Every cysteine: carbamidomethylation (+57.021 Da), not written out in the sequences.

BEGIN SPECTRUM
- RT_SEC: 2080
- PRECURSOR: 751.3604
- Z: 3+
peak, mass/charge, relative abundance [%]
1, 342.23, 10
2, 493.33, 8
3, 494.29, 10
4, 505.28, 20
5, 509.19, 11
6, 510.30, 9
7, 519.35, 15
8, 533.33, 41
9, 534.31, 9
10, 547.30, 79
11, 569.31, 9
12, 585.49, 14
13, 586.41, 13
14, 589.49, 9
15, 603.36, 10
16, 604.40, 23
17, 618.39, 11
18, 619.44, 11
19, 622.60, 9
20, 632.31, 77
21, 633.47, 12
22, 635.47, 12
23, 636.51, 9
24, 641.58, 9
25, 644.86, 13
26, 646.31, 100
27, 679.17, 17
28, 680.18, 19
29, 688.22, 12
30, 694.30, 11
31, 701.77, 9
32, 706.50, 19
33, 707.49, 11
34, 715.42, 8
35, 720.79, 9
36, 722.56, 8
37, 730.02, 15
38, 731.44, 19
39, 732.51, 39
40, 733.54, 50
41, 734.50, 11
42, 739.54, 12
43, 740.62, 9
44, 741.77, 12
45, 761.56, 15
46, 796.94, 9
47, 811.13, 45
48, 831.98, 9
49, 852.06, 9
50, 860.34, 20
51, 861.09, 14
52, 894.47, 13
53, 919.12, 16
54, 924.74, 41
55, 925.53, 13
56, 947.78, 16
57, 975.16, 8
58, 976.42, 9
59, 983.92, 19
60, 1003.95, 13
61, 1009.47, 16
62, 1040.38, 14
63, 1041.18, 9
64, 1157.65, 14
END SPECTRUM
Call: TAIEENQSKIEDYVVENDR
Conf.: 99%
PTMs: none; Chemical formula: C94H150N26O38; Calculated mass: 2251.0604 Da; Mass error: -0.5 ppm; Explained intensity: 29%; Backbone bonds with an ion: 7 of 18; Source protein: 2,3,4,5-tetrahydropyridine-2,6-dicarboxylate N-acetyltransferase (dapH, O34981); Measured neutral mass: 2251.059 Da; Cleavage: one end was not made by the enzyme
What each peak is: y5 632.31, b14 2+ 811.13, b16 2+ 924.74, y4 533.33, b12 2+ 680.18, y6 731.44, y16 2+ 983.92, y8 1009.47, b13 2+ 761.56, y7 894.47, y5 isotope 633.47, b11 2+ 622.60, y4 isotope 534.31

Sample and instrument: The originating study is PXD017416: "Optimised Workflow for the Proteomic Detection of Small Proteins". Species of origin: Bacillus subtilis subsp. subtilis str. 168. The sample: strain: 168 trp+; material: cells (intracellular proteins); extract: Arg-C digest; method: LTQ Orbitrap Elite, CID. The method of fragmentation was CID. Fragments were measured at unit resolution, so match them within 0.5 m/z.